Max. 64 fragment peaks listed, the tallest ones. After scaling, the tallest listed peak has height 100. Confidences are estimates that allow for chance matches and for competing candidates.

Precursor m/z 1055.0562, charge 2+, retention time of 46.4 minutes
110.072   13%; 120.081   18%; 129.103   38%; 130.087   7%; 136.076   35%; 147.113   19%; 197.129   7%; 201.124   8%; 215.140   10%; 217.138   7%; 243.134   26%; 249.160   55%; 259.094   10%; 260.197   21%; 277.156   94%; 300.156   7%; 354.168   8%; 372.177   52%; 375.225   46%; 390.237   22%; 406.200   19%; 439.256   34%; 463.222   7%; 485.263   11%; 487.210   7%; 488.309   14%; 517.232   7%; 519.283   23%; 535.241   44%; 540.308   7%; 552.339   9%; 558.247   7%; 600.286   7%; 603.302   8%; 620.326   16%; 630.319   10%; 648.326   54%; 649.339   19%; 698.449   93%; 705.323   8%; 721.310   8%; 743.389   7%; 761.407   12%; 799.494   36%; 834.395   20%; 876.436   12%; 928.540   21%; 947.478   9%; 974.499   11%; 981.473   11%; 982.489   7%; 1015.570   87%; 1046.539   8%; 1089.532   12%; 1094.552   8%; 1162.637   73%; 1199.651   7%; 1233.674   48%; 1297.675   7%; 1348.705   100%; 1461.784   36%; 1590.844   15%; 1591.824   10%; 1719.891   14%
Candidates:
1. IYIEEIDAFSETPLIDIK [0.80]
2. LYIEEIDAFSETPIIDIK [0.20]
Neutral mass: 2108.098 Da
Interpreted peaks (top candidate): 147.113 [y1]; 260.197 [y2]; 375.225 [y3]; 488.309 [y4]; 698.449 [y6]; 799.494 [y7]; 928.540 [y8]; 1015.570 [y9]; 1162.637 [y10]; 1233.674 [y11]; 1348.705 [y12]; 1461.784 [y13]; 1590.844 [y14]; 1719.891 [y15]; 277.156 [b2]; 390.237 [b3]; 519.283 [b4]; 648.326 [b5]; 761.407 [b6]; 876.436 [b7]; 947.478 [b8]; 1094.552 [b9]; 129.103 [y1-H2O]; 130.087 [y1-NH3]; 630.319 [b5-H2O]; 249.160 [a2]; 620.326 [a5]; 1046.539 [parent-NH3++]; 215.140 [int(IE-CO)]; 243.134 [int(IE)]; 259.094 [int(EE)]; 300.156 [int(IDA)]; 354.168 [int(IEE-H2O)]; 372.177 [int(IEE)]; 406.200 [int(YIE)]; 439.256 [int(PLID)]; 485.263 [int(IEEI)]; 535.241 [int(YIEE)]; 552.339 [int(PLIDI)]; 120.081 [imm. F]; 136.076 [imm. Y]

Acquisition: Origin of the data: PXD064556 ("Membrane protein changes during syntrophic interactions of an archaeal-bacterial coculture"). Species listed for the study: Nitratidesulfovibrio vulgaris str. Hildenborough and Methanococcus maripaludis S2. Conditions of this sample: treatment: monoculture; material: whole cells; medium: CCMA medium, anaerobic, 37 °C; time: stationary phase. The digestion used trypsin. The instrument in this experiment was Orbitrap Exploris 480; ions were fragmented by HCD.